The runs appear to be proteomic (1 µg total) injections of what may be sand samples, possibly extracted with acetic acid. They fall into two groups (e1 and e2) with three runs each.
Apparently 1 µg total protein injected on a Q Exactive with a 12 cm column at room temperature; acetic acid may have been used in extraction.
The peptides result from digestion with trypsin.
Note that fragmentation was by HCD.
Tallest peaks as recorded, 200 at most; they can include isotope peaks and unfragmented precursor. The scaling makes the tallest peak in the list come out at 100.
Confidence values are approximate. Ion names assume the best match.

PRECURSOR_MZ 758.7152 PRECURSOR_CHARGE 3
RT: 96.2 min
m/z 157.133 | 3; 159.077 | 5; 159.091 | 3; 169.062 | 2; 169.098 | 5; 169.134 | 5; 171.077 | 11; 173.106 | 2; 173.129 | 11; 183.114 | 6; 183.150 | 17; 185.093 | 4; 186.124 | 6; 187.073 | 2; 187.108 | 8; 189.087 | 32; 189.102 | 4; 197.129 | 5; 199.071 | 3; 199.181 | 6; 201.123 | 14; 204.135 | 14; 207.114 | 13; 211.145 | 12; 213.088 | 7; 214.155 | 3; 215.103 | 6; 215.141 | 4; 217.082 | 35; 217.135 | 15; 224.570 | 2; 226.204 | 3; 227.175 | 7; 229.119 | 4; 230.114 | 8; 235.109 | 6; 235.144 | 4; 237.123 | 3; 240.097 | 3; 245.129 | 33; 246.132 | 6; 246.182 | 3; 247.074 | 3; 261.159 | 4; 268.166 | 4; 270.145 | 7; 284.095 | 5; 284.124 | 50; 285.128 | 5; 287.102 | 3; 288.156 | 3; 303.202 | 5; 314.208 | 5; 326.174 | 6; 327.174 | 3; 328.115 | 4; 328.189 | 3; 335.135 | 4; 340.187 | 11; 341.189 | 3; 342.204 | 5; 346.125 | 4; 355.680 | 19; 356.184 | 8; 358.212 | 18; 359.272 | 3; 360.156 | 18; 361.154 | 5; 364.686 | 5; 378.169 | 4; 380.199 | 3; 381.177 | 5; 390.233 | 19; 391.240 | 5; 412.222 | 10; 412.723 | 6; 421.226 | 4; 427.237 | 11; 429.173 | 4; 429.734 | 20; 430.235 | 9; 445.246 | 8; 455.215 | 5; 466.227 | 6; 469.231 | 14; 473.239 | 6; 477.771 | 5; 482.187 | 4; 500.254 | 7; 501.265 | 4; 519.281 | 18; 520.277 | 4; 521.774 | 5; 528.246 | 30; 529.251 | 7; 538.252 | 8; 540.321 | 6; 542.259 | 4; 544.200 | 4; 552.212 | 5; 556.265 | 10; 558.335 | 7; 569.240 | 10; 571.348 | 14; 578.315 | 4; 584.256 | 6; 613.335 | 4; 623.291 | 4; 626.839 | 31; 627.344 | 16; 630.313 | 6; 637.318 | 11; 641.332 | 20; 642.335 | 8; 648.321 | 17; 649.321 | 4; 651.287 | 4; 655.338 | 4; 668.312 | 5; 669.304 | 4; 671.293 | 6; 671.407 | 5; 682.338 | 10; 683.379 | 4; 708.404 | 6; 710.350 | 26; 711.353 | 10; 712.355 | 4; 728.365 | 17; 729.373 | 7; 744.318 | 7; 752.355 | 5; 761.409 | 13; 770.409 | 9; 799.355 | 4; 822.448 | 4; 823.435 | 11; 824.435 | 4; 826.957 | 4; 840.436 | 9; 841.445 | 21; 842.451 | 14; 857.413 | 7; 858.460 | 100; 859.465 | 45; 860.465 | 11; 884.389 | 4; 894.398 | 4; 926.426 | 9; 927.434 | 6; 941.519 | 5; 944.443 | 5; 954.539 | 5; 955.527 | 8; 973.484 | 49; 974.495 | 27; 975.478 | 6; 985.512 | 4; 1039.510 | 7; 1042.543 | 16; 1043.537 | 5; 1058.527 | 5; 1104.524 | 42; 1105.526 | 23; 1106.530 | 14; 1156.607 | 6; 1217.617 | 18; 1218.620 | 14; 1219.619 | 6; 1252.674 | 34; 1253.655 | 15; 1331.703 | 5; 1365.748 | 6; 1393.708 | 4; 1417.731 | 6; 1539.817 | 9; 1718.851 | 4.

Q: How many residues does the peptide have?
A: Number of residues: 21.

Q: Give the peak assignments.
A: 204.135 [y2 +GK]; 303.202 [y3 +V]; 390.233 [y4 +S]; 519.281 [y5 +E]; 648.321 [y6 +E]; 761.409 [y7 +L]; 858.460 [y8 +P]; 429.734 [y8²⁺]; 973.484 [y9 +D]; 1104.524 [y10 +M]; 1217.617 [y11 +L]; 1417.731 [y13 +SL]; 217.082 [b2 +SE]; 744.318 [b7]; 857.413 [b8 +I]; 944.443 [b9 +S]; 186.124 [y2-H2O]; 187.108 [y2-NH3]; 501.265 [y5-H2O]; 630.313 [y6-H2O]; 840.436 [y8-H2O]; 841.445 [y8-NH3]; 421.226 [y8-NH3²⁺]; 199.071 [b2-H2O]; 482.187 [b5-H2O]; 926.426 [b9-H2O]; 1039.510 [b10-H2O]; 189.087 [a2]; 284.124 [internal PAD]; 314.208 [internal ISL]; 326.174 [internal DPL]; 328.115 [internal EES-H2O]; 340.187 [internal PLE]; 346.125 [internal EES]; 358.212 [internal PFI]; 360.156 [internal DPF]; 381.177 [internal PADP]; 445.246 [internal PFIS]; 455.215 [internal DPLE]; 469.231 [internal PLEE]; 473.239 [internal DPFI]; 528.246 [internal PADPF]; 556.265 [internal PLEES]; 641.332 [internal PADPFI]; 285.128 [internal PAD M+1]; 327.174 [internal DPL M+1]; 341.189 [internal PLE M+1]; 391.240 [y4 M+1]; 430.235 [y8²⁺ M+1]; 529.251 [internal PADPF M+1]; 642.335 [internal PADPFI M+1]; 649.321 [y6 M+1]; 842.451 [y8-NH3 M+1]; 859.465 [y8 M+1]; 860.465 [y8 M+2]; 927.434 [b9-H2O M+1]; 974.495 [y9 M+1]; 1105.526 [y10 M+1]; 1106.530 [y10 M+2]; 1218.620 [y11 M+1]; 1219.619 [y11 M+2]

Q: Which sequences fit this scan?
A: SEPADPFISLLMDPLEESVGK
ID confidence: high, 99%
Lower-ranked matches: nothing close

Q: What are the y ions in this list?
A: y2, y3, y4, y5, y6, y7, y8, y9, y10, y11 and y13.

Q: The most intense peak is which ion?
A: The signal at m/z 858.460 corresponds to y8, namely the last 8 residues (PLEESVGK), charge 1+.

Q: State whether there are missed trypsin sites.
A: No missed cleavages.

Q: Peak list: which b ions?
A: b2, b7, b8 and b9.